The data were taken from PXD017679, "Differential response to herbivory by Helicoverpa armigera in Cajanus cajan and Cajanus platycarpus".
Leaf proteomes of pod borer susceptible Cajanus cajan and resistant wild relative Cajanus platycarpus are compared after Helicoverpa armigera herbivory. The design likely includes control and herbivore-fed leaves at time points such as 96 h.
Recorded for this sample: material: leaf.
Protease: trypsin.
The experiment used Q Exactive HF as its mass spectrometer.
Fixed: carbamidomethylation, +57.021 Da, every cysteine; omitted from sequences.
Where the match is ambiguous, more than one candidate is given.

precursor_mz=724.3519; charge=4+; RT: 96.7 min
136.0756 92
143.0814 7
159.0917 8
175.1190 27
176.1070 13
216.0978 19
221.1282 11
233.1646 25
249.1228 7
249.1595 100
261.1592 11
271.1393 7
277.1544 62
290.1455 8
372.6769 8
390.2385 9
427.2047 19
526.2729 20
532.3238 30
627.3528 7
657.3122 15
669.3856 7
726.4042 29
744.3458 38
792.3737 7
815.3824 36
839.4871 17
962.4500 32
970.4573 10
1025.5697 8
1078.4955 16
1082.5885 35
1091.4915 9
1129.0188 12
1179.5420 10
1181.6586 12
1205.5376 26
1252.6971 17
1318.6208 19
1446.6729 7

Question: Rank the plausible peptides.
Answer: YLLFTTSELQDHQINEFASMVHDR, probability 99%

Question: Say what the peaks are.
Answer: imm Y 136.0756, y1 175.1190, internal FT-CO 221.1282, internal LF-CO 233.1646, internal FT 249.1228, a2 249.1595, internal LF 261.1592, b2 277.1544, y2 290.1455, y6(2+) 372.6769, b3 390.2385, y3 427.2047, y4 526.2729, y5 657.3122, y6 744.3458, y13(2+) 792.3737, y7 815.3824, y8 962.4500, y16(2+) 970.4573, y18(2+) 1078.4955, y9 1091.4915, y19(2+) 1129.0188, y20(2+) 1179.5420, y10 1205.5376, y11 1318.6208, y12 1446.6729

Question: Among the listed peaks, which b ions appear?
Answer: b2 and b3.